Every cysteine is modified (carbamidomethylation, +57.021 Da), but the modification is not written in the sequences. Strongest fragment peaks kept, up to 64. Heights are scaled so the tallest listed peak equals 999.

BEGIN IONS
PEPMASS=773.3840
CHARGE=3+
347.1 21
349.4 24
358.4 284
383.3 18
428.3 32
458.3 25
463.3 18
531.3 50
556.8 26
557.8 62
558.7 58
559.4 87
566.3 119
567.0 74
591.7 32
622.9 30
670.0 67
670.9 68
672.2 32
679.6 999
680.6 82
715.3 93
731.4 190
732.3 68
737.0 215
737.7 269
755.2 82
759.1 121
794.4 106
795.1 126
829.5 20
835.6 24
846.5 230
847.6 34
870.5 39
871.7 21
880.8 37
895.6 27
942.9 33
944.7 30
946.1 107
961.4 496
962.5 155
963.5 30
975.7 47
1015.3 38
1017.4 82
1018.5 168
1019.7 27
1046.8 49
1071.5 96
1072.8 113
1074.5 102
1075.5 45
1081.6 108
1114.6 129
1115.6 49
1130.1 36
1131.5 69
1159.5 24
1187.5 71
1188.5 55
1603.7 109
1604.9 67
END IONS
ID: RAAETSDDDLIPFGDRPTVSR
P(correct): 0.99
Modified residues: none; Theoretical neutral mass: 2317.1299 Da; Mass error: +0.1 ppm; Explained intensity: 66%; Cleavages seen: 10 of 20; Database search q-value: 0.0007; Protein match: Roquin-1 (RC3H1, Q5TC82); Order not shown by the fragments: A2-E4, S6-D7, P12-D15, P17-R21
Fragment ions:
y5+: 559.4
y6++: 358.4
y10++: 566.3
y11++: 622.9
y12++: 679.6
y13++: 737.0
y14++: 794.4
y16++: 895.6
y17++: 946.1
y20++: 1081.6
b4+: 428.3
b7+: 731.4
b8+: 846.5
b9+: 961.4
b10+: 1074.5
b11+: 1187.5
b15+: 1603.7
b16++: 880.8
y8-NH3+: 870.5
y10-NH3+: 1114.6
b8-NH3+: 829.5
b20++ or y20-H2O++: 1072.8
b7+ isotope: 732.3
b8+ isotope: 847.6
b9+ isotope: 962.5
b10+ isotope: 1075.5
y10-NH3+ isotope: 1115.6
b11+ isotope: 1188.5
b15+ isotope: 1604.9

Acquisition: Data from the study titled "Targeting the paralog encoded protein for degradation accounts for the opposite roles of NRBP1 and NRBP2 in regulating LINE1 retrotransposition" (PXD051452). The sample was prepared from Homo sapiens. The study asks how the paralogous pseudokinases NRBP1 and NRBP2 regulate LINE1 retrotransposition. Endogenous NRBP1/2 was immunoprecipitated from MCF-7 cells with an antibody recognising both proteins and compared with a normal rabbit IgG control, in three replicates, to define the interactome. Recorded for this sample: strain: MCF-7; material: cells; extract: immunoprecipitate, in-gel trypsin digest. Digestion of the proteins employed trypsin. MS2 resolution: low (0.5 m/z tolerance).